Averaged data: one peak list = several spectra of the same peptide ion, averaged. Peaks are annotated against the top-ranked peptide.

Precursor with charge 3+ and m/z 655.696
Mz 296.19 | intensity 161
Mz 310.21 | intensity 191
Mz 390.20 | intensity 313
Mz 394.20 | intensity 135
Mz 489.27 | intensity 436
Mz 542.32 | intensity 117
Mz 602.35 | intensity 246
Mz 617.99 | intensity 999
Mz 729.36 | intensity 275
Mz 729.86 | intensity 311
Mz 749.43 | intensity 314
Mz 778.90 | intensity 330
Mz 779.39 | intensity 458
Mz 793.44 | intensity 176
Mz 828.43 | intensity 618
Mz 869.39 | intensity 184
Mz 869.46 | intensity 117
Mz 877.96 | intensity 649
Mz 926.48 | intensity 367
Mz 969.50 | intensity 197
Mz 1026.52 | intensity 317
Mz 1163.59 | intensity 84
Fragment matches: 296.19 = int. PVV, 310.21 = b_3+, 390.20 = y_4+, 394.20 = int. VFF, 489.27 = y_5+, 542.32 = int. PVVVF, 602.35 = y_6+, 617.99 = y_17+++, 729.36 = y_13++, 729.86 = y_13++ isotope, 749.43 = y_7+, 778.90 = y_14++, 779.39 = y_14++ isotope, 828.43 = y_15++, 869.46 = y_16-NH3++, 877.96 = y_16++, 926.48 = y_17++, 969.50 = y_9+, 1026.52 = y_10+, 1163.59 = y_11+
First choice: LPVVVFFHGGYFIVGSAR
Reliability: confident
Modifications: none | Calculated monoisotopic mass: 1964.0672 Da

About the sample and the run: Sample from Zea mays. These are CID spectra.